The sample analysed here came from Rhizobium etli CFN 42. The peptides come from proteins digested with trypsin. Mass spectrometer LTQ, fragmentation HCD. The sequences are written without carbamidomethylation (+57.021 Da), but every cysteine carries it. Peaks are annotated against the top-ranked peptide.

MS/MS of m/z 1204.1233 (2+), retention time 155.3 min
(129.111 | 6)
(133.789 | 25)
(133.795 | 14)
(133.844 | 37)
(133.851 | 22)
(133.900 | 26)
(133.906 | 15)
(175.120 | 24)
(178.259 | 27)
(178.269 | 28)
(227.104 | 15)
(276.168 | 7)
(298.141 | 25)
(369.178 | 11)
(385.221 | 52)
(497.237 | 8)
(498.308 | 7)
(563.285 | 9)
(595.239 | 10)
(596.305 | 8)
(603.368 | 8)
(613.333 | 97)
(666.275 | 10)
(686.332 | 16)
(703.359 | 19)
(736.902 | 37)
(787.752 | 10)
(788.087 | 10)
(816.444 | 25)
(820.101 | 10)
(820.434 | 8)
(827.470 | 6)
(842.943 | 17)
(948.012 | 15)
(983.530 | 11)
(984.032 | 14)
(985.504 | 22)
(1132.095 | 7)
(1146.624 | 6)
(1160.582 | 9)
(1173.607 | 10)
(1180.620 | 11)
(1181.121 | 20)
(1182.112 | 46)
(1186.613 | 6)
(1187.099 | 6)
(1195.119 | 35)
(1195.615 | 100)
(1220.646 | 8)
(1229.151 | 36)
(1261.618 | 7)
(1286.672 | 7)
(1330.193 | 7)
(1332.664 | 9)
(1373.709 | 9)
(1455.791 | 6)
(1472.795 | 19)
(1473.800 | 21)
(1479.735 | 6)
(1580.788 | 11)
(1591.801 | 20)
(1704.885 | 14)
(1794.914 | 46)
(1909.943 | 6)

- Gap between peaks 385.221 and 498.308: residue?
  The gap equals 113.087 and corresponds to leucine or isoleucine (L/I), which has a residue mass of 113.084.

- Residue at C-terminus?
  R, arginine.

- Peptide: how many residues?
  22 residues.

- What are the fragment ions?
  * 175.120 = y1
* 385.221 = b3
* 498.308 = b4
* 596.305 = b5-NH3
* 613.333 = b5
* 686.332 = y6-NH3
* 703.359 = y6
* 816.444 = y7
* 827.470 = b7
* 1146.624 = b10
* 1160.582 = y11
* 1195.119 = p-H2O^2
* 1195.615 = p-NH3^2
* 1261.618 = y12
* 1286.672 = b12-H2O
* 1332.664 = y13
* 1373.709 = b13-H2O
* 1479.735 = y14
* 1580.788 = y15
* 1591.801 = b15
* 1704.885 = b16
* 1794.914 = y17
* 1909.943 = y18

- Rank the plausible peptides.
  1) RIDLDTITFATGSAEIPMTQAR	99%